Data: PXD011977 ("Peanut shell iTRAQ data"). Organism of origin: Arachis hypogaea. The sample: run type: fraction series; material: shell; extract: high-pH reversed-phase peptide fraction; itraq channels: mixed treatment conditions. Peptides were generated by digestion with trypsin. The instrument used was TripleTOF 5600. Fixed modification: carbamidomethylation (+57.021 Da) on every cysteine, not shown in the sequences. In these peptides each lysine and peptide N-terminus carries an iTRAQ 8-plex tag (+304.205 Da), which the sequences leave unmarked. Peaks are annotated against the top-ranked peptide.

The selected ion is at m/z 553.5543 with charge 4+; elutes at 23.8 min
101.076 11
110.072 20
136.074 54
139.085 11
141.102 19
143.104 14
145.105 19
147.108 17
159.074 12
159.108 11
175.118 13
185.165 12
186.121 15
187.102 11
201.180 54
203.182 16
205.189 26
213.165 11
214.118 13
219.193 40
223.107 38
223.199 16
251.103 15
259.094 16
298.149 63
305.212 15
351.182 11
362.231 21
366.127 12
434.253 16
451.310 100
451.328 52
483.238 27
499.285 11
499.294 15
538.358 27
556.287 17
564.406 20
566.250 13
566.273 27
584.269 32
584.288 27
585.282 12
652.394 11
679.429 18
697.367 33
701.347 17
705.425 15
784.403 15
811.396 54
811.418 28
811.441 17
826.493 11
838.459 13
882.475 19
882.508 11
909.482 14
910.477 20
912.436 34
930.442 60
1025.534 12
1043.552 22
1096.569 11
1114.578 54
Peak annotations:
y1 +K 451.310
y2 +I 564.406
y3 +D 679.429
y4 +F 826.493
y10++ 705.425
b1 +G 362.231
b2 +H 499.294
b4 +SN[+0.9840] 701.347
b4++ 351.182
b6 +TQ 930.442
b7 +I 1043.552
b8 +A 1114.578
b5-H2O 784.403
b6-H2O 912.436
b7-H2O 1025.534
b8-H2O 1096.569
imm H 110.072
whole tag 305.212
Putative peptide: GHSN[+0.9840]TQIAIGTFDIK - high
Molecular formula: C84[13C]14H159N25[15N]2O30 | Theoretical neutral mass: 2210.2157 Da | Error: -12.4 ppm | Share of listed intensity explained: 32% | Backbone bonds with an ion: 11 of 14 | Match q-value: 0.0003 | Protein: Alpha-carbonic anhydrase domain-containing protein (Ahy_A02g005624, A0A445E7P8) | Protein positions: 179-193 | Order taken from the database: S3-N4, I9-T11